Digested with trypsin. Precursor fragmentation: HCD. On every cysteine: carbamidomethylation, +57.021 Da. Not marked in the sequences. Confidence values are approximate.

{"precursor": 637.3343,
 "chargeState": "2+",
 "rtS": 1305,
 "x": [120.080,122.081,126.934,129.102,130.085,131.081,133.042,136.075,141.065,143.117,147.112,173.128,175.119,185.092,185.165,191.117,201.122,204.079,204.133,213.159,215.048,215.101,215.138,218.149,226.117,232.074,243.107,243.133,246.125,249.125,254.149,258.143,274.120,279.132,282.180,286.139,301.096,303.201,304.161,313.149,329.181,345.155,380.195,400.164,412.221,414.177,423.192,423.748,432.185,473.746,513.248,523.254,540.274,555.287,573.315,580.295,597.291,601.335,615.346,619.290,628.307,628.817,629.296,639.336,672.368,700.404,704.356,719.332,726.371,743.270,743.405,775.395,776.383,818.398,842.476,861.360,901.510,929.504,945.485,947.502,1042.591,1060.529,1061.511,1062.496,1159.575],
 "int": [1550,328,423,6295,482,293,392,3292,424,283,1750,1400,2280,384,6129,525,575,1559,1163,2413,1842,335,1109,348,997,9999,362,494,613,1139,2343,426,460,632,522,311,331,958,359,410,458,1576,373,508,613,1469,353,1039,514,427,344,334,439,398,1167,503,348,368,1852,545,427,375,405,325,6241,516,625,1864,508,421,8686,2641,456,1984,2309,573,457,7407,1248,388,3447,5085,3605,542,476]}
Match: ACISVAGPSQVGK, probability 0.99
Mods: only the fixed ones
Mass error: +3.5 ppm
Share of listed intensity explained: 52%
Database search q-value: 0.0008
Measured neutral mass: 1272.654 Da
Residues whose order the peaks leave open: A1-C2, P8-Q10
Fragment assignments:
  147.112 y1 +K
  204.133 y2 +G
  303.201 y3 +V
  615.346 y6 +PSQ
  672.368 y7 +G
  743.405 y8 +A
  842.476 y9 +V
  929.504 y10 +S
  1042.591 y11 +I
  232.074 b2 +AC
  345.155 b3 +I
  432.185 b4 +S
  129.102 y1-H2O
  130.085 y1-NH3
  726.371 y8-NH3
  414.177 b4-H2O
  513.248 b5-H2O
  204.079 a2
  628.817 prec-NH3^2
  173.128 int IS-CO
  185.092 int PS
  201.122 int IS
  226.117 int AGP
  246.125 int CI-CO
  258.143 int SVA
  274.120 int CI
  313.149 int PSQ
  412.221 int PSQV
  133.042 imm(C(cam))